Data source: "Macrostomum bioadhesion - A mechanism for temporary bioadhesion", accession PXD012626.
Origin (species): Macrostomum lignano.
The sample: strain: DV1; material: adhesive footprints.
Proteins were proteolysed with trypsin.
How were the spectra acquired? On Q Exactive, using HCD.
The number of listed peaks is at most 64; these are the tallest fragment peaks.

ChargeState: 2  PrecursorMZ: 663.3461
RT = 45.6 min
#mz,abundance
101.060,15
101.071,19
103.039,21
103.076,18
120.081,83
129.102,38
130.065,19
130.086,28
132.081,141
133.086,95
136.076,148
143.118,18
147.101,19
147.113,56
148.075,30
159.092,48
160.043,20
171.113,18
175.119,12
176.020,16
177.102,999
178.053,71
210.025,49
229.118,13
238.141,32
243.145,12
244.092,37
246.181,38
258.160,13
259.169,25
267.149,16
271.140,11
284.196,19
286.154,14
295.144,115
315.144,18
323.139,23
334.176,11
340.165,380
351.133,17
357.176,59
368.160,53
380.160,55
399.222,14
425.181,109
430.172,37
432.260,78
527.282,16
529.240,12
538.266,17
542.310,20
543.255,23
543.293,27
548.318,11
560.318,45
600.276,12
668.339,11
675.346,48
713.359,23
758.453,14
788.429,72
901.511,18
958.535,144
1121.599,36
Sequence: [+57.0215]-FYGIIDQWVK
P(correct): 85%
Precursor mass error: -3.0 ppm | Explained intensity: 75% | Order taken from the database: none
Peaks accounted for: Q immonium = 101.07, F immonium = 120.08, y1-H2O = 129.10, y1-NH3 = 130.09, Y immonium = 136.08, GI-CO internal = 143.12, y1 = 147.11, W immonium = 159.09, GI internal = 171.11, a1 = 177.10, ID internal = 229.12, DQ internal = 244.09, y2 = 246.18, WV-CO internal = 258.16, GII internal = 284.20, WV internal = 286.15, QW internal = 315.14, YGI internal = 334.18, a2 = 340.17, IDQ internal = 357.18, b2 = 368.16, GIID internal = 399.22, b3 = 425.18, DQW internal = 430.17, y3 = 432.26, DQWV internal = 529.24, b4 = 538.27, y4-H2O = 542.31, IDQW internal = 543.26, y4-NH3 = 543.29, y4 = 560.32, y5 = 675.35, y6 = 788.43, y7 = 901.51, y8 = 958.54, y9 = 1121.60